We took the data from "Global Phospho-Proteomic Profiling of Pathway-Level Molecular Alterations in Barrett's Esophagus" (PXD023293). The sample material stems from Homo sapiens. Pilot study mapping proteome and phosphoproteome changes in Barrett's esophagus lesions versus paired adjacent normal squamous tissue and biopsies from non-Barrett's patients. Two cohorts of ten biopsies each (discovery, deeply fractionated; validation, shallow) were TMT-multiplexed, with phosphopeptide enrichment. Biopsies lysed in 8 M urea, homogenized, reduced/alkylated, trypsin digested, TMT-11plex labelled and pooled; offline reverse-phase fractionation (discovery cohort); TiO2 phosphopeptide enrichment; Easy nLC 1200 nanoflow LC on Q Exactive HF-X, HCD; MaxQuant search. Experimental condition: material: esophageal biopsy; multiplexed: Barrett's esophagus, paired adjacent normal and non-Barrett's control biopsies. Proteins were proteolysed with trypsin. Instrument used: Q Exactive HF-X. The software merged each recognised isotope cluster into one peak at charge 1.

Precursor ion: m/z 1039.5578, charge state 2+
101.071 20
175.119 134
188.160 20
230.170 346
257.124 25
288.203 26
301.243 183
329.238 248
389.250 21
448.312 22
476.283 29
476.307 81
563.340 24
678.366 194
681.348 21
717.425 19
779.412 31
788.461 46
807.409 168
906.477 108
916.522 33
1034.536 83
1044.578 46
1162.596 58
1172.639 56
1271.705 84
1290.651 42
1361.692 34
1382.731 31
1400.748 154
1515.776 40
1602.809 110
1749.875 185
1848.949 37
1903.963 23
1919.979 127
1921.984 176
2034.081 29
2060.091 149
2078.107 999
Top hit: (tmt)-VFSDEVQQQAQLSTIR, 0.99
Molecular formula: C87[13C]4H149N24[15N]O30 | Error: +0.2 ppm | Bonds covered: 14 of 15 | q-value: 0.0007 | From protein: Eukaryotic translation initiation factor 3 subunit L (EIF3L, Q9Y262) | Organism: Homo sapiens | Neutral mass: 2077.101 Da | Order taken from the database: Q11-L12
Peak assignments:
175.119 → y1 +R
288.203 → y2 +I
389.250 → y3 +T
476.283 → y4 +S
717.425 → y6 +QL
788.461 → y7 +A
916.522 → y8 +Q
1044.578 → y9 +Q
1172.639 → y10 +Q
1271.705 → y11 +V
1400.748 → y12 +E
1515.776 → y13 +D
1749.875 → y15 +FS
329.238 → b1 +(tmt)-V
476.307 → b2 +F
563.340 → b3 +S
678.366 → b4 +D
807.409 → b5 +E
906.477 → b6 +V
1034.536 → b7 +Q
1162.596 → b8 +Q
1290.651 → b9 +Q
1361.692 → b10 +A
1382.731 → y12-H2O
301.243 → a1
448.312 → a2
779.412 → a5
2078.107 → p
257.124 → internal QQ
101.071 → immonium Q
230.170 → cleaved tag